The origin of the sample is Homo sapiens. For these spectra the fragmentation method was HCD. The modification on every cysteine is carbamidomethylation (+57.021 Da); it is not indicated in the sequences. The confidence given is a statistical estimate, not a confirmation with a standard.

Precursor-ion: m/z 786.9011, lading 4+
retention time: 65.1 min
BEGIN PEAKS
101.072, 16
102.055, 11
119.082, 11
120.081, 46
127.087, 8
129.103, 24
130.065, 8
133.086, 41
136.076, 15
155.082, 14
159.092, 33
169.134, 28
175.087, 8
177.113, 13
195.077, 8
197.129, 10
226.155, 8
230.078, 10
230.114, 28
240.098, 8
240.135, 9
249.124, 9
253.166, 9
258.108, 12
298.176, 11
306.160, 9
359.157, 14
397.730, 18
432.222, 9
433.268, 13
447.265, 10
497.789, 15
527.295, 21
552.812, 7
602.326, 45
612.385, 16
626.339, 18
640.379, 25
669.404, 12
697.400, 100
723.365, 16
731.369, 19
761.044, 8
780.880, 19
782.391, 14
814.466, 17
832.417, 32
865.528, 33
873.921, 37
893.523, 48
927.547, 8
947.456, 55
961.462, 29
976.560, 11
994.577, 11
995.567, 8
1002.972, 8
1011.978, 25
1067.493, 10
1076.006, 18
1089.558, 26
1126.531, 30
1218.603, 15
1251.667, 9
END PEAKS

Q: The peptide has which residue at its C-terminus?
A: Glutamate, E.

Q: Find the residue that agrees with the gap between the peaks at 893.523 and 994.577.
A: Gap 101.054: threonine (T), residue mass 101.048.

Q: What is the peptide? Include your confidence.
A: LREQLGPVTQEFWDNLEKETEGLRQE - high, 99%

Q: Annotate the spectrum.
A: imm Q (101.072) | imm E (102.055) | imm F (120.081) | b(2)-NH3++ (127.087) | internal-GP (155.082) | imm W (159.092) | internal-PV-CO (169.134) | internal-PV (197.129) | internal-DN (230.078) | internal-TQ (230.114) | b(2)-NH3 (253.166) | y(2)-H2O (258.108) | internal-PVT (298.176) | internal-TQE (359.157) | b(7)++ (397.730) | y(3) (432.222) | b(8)++ (447.265) | b(9)++ (497.789) | b(4) (527.295) | b(10)-H2O++ (552.812) | y(5) (602.326) | a(5) (612.385) | b(11)++ (626.339) | b(5) (640.379) | a(6) (669.404) | b(6) (697.400) | y(12)++ (723.365) | y(6) (731.369) | y(13)++ (780.880) | p-H2O++++ (782.391) | y(7) (832.417) | a(8) (865.528) | y(14)++ (873.921) | b(8) (893.523) | y(15)++ (947.456) | y(8) (961.462) | b(9)-H2O (976.560) | b(9) (994.577) | y(16)-H2O++ (1002.972) | y(16)++ (1011.978) | y(17)-NH3++ (1067.493) | y(17)++ (1076.006) | y(9) (1089.558) | y(18)++ (1126.531) | y(10) (1218.603) | b(11) (1251.667)

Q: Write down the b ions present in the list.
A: b4, b5, b6, b7, b8, b9 and b11.

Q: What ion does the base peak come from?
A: m/z 697.400, ion b(6), the first 6 residues (LREQLG), charge 1+.

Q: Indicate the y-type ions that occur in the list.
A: y3, y5, y6, y7, y8, y9, y10, y12, y13, y14, y15, y16, y17 and y18.

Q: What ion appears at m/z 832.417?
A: What appears at m/z 832.417 is y(7), namely the last 7 residues (TEGLRQE), charge 1+.